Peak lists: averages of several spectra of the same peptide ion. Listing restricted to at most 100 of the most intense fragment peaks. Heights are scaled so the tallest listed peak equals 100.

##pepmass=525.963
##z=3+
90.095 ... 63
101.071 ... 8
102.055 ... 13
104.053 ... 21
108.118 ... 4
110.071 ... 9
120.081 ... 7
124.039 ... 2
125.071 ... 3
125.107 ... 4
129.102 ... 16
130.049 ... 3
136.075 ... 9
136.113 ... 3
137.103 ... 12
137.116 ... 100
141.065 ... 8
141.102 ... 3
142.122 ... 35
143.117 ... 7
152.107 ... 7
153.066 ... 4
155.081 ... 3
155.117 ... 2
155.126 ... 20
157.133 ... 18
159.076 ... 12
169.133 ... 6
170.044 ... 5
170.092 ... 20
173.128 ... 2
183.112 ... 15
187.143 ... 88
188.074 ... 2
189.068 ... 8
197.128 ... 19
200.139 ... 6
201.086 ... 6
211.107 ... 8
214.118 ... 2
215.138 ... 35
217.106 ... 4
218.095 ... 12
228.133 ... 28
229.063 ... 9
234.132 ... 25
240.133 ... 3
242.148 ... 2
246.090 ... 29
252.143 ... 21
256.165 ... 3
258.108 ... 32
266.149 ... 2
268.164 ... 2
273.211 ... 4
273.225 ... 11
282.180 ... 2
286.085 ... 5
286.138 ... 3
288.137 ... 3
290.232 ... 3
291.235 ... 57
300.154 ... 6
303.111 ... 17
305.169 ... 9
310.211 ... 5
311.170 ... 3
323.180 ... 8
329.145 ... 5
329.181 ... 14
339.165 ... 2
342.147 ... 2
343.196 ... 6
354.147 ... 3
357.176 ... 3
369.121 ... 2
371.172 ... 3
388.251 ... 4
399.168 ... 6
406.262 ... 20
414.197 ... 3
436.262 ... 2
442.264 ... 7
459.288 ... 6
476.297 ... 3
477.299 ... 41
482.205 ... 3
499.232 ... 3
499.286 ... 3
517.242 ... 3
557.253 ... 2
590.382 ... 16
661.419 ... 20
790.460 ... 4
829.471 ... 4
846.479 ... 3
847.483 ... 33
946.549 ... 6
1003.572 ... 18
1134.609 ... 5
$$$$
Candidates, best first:
1. ITLNMGVGEAIADK[+8.0142]K[+8.0142], almost certain
Mods: a heavy SILAC label on K14 and a heavy SILAC label on K15
Calculated mass: 1574.8673 Da
Intensity explained: 55%
Bond coverage: 12 of 14
Taxon: Escherichia coli
Matched peaks: 102.055 [immonium E], 104.053 [immonium M], 137.116 [y1-H2O], 155.126 [y1], 187.143 [a2], 197.128 [b2-H2O], 214.118 [internal GVG], 215.138 [b2], 256.165 [internal AIA], 258.108 [internal GEA], 273.225 [y2-H2O], 286.138 [internal VGE], 288.137 [internal MGV], 291.235 [y2], 300.154 [internal IAD], 303.111 [internal NMG], 310.211 [b3-H2O], 311.170 [internal TLN-H2O], 323.180 [internal ADK[+8.0142]], 329.181 [internal TLN], 357.176 [internal VGEA], 388.251 [y3-H2O], 406.262 [y3], 436.262 [internal IADK[+8.0142]], 442.264 [b4], 459.288 [y4-H2O], 477.299 [y4], 590.382 [y5], 661.419 [y6], 790.460 [y7], 829.471 [y8-H2O], 847.483 [y8], 946.549 [y9], 1003.572 [y10], 1134.609 [y11]

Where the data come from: Sampled organism(s): Escherichia coli. These are HCD spectra.